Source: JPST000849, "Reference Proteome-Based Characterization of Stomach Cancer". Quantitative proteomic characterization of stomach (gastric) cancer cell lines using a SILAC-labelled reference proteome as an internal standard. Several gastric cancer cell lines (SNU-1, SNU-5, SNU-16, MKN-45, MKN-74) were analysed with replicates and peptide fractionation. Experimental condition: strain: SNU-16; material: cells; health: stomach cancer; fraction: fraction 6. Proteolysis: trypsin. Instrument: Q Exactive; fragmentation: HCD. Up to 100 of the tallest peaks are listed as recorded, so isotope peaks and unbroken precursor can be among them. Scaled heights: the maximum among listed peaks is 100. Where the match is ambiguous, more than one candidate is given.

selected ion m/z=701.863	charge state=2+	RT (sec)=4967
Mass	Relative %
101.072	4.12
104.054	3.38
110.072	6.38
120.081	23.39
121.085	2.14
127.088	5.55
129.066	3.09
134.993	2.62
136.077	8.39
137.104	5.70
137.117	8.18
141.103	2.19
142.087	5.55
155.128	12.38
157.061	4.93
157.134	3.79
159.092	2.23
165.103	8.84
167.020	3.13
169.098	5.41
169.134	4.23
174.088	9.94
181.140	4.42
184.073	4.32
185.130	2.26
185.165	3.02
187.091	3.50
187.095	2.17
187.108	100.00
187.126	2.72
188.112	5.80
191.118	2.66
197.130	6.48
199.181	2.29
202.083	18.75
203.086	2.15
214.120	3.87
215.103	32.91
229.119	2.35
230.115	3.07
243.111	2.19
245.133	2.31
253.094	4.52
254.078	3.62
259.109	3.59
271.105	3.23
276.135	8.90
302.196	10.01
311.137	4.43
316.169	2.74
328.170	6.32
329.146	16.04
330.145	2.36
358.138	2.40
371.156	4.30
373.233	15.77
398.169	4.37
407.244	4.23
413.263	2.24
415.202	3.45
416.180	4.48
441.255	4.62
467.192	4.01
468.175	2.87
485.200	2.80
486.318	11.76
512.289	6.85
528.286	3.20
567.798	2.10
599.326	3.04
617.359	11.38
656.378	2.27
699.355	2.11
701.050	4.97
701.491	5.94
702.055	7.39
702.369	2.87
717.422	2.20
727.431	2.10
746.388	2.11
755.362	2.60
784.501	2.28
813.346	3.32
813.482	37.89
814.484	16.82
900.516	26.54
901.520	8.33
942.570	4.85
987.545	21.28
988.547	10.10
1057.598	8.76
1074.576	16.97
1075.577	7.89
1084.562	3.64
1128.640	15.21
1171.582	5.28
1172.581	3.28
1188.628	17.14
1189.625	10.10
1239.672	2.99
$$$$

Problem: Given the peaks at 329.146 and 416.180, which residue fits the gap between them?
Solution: For a gap of 87.034, the match is serine (S), with residue mass 87.032.

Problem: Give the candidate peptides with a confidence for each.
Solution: DVNSSSPVMLAFK(+8.01)
Chance of being right: 99%

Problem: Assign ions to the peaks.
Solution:
mz,ion
104.054,immonium M
120.081,immonium F
121.085,immonium F 13C
137.117,y1-H2O
155.128,y1
157.134,int. LA-CO
169.134,int. PV-CO
174.088,int. NS-CO
184.073,int. NS-H2O
185.130,int. LA
187.108,a2
188.112,a2 13C
197.130,int. PV
202.083,int. NS
203.086,int. NS 13C
214.120,int. VN
215.103,b2
245.133,int. ML
302.196,y2
311.137,b3-H2O
316.169,int. MLA
328.170,int. PVM
329.146,b3
373.233,y3
398.169,b4-H2O
407.244,y7++
415.202,int. SPVM
416.180,b4
441.255,int. PVML
485.200,b5-H2O
486.318,y4
512.289,int. PVMLA
617.359,y5
813.482,y7
814.484,y7 13C
900.516,y8
901.520,y8 13C
987.545,y9
988.547,y9 13C
1074.576,y10
1075.577,y10 13C
1188.628,y11
1189.625,y11 13C